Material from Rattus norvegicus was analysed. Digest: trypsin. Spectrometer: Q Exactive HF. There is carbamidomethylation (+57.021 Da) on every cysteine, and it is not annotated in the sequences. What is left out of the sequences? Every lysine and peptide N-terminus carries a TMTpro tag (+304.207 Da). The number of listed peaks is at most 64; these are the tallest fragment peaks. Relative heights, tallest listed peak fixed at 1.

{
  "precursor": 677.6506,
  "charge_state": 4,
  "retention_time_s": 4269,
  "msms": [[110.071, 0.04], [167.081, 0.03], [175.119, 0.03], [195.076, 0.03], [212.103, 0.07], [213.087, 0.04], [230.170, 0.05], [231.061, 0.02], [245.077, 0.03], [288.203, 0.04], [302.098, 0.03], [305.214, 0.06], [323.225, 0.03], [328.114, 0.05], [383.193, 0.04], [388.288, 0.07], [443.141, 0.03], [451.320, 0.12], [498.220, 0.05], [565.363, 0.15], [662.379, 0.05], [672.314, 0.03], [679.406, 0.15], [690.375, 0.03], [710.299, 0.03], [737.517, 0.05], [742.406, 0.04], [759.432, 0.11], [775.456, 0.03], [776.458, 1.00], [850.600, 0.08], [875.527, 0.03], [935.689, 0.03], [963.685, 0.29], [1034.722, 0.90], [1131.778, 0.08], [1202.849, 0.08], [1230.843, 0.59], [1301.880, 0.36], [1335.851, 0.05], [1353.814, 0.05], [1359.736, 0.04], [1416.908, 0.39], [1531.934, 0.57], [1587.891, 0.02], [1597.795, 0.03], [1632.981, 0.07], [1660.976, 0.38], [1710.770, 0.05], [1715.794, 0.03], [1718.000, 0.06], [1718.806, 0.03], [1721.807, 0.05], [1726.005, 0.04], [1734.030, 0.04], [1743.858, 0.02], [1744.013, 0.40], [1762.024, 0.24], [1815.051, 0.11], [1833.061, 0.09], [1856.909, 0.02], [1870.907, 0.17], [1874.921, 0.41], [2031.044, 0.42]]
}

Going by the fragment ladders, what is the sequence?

The precursor at m/z 677.6506, charge 4+, has a neutral mass of 2706.573 Da.

y ions read from the C-terminal end; the starting point is water plus a proton (19.018):
y1 451.320: +432.302 = K(+304.21)
y2 565.363: +114.043 = N
y3 679.406: +114.043 = N
y4 776.458: +97.052 = P
y5 875.527: +99.069 = V
How far from the last y ion to MH+? 1832.05 = a gap (residues unknown)

b series from the N-terminal end, starting value H+ (1.007):
b1 737.517: +736.510 = K(+304.21) with the terminal +304.21
b2 850.600: +113.083 = L/I
b3 963.685: +113.085 = L/I
b4 1034.722: +71.037 = A
b5 1131.778: +97.056 = P
b6 1230.843: +99.065 = V
b7 1301.880: +71.037 = A
b8 1416.908: +115.028 = D
b9 1531.934: +115.026 = D
b10 1660.976: +129.042 = E
b11 1762.024: +101.048 = T
b12 1833.061: +71.037 = A

The matched sequence, KLIAPVADDETAVPNNK, has a theoretical mass of 2706.574 Da. Caveat: nothing in these steps tells L from I.

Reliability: 0.99
Fragment annotation: y1 451.32, y2 565.36, y3 679.41, y4 776.46, y5 875.53, b1 737.52, b2 850.60, b3 963.69, b4 1034.72, b5 1131.78, b6 1230.84, b7 1301.88, b8 1416.91, b9 1531.93, b10 1660.98, b11 1762.02, b12 1833.06, y3-NH3 662.38, y4-NH3 759.43, b11-H2O 1744.01, b12-H2O 1815.05, a3 935.69, a6 1202.85, a10 1632.98, a11 1734.03, PN internal 212.10, DD internal 231.06, DE internal 245.08, ADD internal 302.10, PVAD internal 383.19, PVADD internal 498.22, cleaved tag 305.21